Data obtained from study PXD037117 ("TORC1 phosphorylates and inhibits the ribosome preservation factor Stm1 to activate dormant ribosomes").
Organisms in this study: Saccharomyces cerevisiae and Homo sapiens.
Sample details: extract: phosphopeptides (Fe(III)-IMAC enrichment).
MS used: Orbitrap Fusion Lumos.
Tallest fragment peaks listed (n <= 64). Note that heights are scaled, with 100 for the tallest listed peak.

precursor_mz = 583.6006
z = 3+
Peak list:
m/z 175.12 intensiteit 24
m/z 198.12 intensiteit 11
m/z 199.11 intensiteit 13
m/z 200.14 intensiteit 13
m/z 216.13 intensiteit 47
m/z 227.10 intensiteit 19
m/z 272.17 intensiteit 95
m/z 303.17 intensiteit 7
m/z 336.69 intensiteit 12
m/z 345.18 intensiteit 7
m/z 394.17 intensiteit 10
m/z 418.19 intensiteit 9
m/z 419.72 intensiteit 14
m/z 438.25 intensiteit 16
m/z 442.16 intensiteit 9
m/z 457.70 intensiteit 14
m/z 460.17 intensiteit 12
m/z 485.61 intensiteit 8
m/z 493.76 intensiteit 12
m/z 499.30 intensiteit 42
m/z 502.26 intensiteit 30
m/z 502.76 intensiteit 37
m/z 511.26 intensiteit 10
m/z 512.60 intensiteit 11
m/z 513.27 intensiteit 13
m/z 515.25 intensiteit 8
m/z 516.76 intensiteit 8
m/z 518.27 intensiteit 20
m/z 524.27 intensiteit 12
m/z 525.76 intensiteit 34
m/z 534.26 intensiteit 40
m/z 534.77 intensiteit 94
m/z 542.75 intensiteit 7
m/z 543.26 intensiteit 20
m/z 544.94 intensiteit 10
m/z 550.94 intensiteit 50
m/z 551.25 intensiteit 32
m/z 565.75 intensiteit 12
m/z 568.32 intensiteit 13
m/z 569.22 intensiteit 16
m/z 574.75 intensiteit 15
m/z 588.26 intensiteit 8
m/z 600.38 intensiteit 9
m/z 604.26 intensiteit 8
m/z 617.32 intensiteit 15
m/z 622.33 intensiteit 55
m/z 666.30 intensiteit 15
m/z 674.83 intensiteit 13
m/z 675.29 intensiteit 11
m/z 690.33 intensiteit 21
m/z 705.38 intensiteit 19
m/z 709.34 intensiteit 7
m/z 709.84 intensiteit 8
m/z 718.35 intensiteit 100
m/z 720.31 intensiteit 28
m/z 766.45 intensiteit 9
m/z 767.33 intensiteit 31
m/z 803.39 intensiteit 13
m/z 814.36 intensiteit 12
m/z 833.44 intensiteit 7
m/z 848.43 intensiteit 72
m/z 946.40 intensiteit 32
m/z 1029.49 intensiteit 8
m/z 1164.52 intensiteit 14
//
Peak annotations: 175.12 [y1+ +R]; 272.17 [y2+ +P]; 720.31 [y6+]; 946.40 [y8+ +PE]; 666.30 [y12++]; 767.33 [y14++ +SD]; 216.13 [b2+ +SK]; 303.17 [b3+ +S]; 418.19 [b4+ +D]; 604.26 [b6+ +GE]; 675.29 [b7+ +A]; 803.39 [b8+ +K]; 1029.49 [b10+ +PE]; 515.25 [b10++]; 438.25 [y4-H3PO4+]; 622.33 [y6-H3PO4+]; 848.43 [y8-H3PO4+]; 617.32 [y12-H3PO4++]; 674.83 [y13-H3PO4++]; 718.35 [y14-H3PO4++]; 198.12 [b2-H2O+]; 199.11 [b2-NH3+]; 690.33 [b14-H3PO4++]; 550.94 [precursor-H3PO4+++]; 200.14 [internal AK]; 227.10 [internal PE]
Potential peptides:
  SKSDGEAKPEPSPS(+79.97)PR (confidence 95%)
Chemical formula: C69H114N21O30P; Monoisotopic mass: 1747.7778 Da; Intensity explained: 53%; Cleavages seen: 9 of 15; Measured neutral mass: 1747.780 Da; Residues the ladder does not order: S1-K2, G5-E6, P9-E10, P11-S14